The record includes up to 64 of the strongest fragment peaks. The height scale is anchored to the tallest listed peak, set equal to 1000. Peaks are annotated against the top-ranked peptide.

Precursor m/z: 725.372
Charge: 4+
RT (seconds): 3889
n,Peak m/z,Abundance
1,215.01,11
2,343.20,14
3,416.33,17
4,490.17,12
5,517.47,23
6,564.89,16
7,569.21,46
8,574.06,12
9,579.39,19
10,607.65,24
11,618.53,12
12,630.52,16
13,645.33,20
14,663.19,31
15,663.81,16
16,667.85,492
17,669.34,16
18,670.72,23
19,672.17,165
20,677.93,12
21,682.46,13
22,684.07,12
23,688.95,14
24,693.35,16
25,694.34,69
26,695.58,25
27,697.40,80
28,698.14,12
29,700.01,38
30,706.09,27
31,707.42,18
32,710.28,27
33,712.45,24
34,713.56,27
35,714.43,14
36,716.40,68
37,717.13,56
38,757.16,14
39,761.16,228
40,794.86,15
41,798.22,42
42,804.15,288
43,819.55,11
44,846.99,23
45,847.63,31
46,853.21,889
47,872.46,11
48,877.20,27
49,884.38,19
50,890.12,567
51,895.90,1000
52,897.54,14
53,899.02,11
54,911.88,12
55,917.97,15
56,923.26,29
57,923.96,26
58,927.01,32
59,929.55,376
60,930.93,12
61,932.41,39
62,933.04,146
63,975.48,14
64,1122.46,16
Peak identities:
853.21: y14^2
569.21: y14^3
804.15: y20^3
895.90: y22^3
929.55: y23^3
877.20: b15^2
672.17: b6-18
761.16: y19^3 or y6
Leading candidate: ITQFEAEFLDHVKGHQQEMLTQIR - 99%
Modified residues: none
Chemical formula: C128H200N36O39S
Theoretical neutral mass: 2897.4494 Da
Intensity explained: 55%
Cleavages seen: 5 of 23

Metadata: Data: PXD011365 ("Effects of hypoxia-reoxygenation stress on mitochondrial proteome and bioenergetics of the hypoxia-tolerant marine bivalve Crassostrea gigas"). Species: Magallana gigas. Experimental condition: material: gill mitochondria. The proteins had been digested by trypsin. Peptide fragmentation: CID. Expect fragment mass errors of up to 0.5 m/z.